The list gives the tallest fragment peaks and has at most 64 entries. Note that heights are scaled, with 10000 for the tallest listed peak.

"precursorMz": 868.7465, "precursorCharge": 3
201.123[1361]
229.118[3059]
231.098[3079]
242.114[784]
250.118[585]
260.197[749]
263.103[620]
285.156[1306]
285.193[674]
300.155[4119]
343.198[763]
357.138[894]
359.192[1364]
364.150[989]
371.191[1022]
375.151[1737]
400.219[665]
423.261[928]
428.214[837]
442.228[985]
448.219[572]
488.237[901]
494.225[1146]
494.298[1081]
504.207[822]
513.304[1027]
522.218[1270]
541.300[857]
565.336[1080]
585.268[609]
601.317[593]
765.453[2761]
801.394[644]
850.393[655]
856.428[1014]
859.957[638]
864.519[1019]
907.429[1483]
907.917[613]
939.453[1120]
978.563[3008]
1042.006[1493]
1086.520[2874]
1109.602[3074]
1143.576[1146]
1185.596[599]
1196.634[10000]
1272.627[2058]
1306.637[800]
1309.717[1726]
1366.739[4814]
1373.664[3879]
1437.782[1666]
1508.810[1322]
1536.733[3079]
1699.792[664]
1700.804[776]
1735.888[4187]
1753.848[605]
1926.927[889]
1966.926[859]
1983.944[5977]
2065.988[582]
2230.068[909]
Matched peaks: y17 at 1983.944 | y12 at 1373.664 | y2 at 231.098 | y13 at 1536.733 | y9 at 1086.520 | y11 at 1272.627 | b4 at 375.151 | y18++ at 1042.006 | y15++ at 907.429 | y3 at 359.192 | int. GLN at 285.156 | b5 at 522.218 | a5 at 494.225 | y8 at 939.453 | int. TDF at 364.150 | y19 at 2230.068 | y4 at 488.237 | b4-H2O at 357.138 | y16 at 1926.927 | y17-NH3 at 1966.926 | b5-H2O at 504.207 | b3-H2O at 242.114 | y14 isotope at 1700.804 | y14 at 1699.792 | y14++ at 850.393 | y10 at 1185.596 | y5 at 601.317 | y18-NH3 at 2065.988 | int. GLNY at 448.219
Putative peptide: ASTDFVGLNYYTSVFSNHLEKPD
Posterior probability: 99%
PTMs: none
Chemical formula: C118H170N28O39
Calculated monoisotopic mass: 2603.2180 Da
Precursor error: -0.1 ppm
Intensity explained: 42%
Bond coverage: 16 of 22

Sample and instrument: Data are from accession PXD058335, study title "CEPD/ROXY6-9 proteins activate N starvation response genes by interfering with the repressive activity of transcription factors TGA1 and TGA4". Sample: Arabidopsis thaliana. The peptides result from digestion with trypsin. Tandem mass spectra were obtained on Q Exactive HF. Fragment m/z values are singly charged equivalents where a charge could be assigned, and as recorded otherwise.